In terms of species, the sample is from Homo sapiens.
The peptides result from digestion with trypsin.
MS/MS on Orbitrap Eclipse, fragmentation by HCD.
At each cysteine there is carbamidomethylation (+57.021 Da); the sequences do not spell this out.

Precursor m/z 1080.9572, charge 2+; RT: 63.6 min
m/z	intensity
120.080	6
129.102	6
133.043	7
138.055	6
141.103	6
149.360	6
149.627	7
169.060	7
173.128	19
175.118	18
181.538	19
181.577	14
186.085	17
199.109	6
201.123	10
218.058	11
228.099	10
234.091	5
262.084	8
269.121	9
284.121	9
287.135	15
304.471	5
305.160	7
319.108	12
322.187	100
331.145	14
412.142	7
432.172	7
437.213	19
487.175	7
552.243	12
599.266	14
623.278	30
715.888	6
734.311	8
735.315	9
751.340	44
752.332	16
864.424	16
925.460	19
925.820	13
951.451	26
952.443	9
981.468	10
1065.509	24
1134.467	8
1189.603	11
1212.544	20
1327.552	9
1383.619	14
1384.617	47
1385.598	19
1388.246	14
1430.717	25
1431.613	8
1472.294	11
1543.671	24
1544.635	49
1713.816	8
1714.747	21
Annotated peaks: 175.118 = y1 +R | 322.187 = y2 +F | 437.213 = y3 +D | 552.243 = y4 +D | 623.278 = y5 +A | 751.340 = y6 +Q | 864.424 = y7 +I | 951.451 = y8 +S | 1065.509 = y9 +N | 1212.544 = y10 +F | 1384.617 = y12 +GN[Deamidated] | 1544.635 = y13 +C | 1714.747 = y15 +GL | 186.085 = b2 +GQ | 287.135 = b3 +T | 305.160 = y2-NH3 | 734.311 = y6-NH3 | 169.060 = b2-NH3 | 269.121 = b3-H2O | 599.266 = b6-H2O | 173.128 = int(SI-CO) | 201.123 = int(SI) | 218.058 = int(CG) | 234.091 = int(TC-CO) | 262.084 = int(TC) | 319.108 = int(TCG) | 331.145 = int(CGL) | 120.080 = imm(F) | 133.043 = imm(C(cam))
Best hit: GQTCGLCGN[Deamidated]FNSIQADDFR
Reliability: 95%
Modified residues: deamidation on N9 | Elemental formula: C88H133N27O33S2 | Precursor error: -0.1 ppm | Matched intensity: 63% | Backbone bonds with an ion: 15 of 18 | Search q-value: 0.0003 | Source protein: Mucin-5AC (MUC5AC, P98088) | Position in protein: 565-583 | Protein's organism: Homo sapiens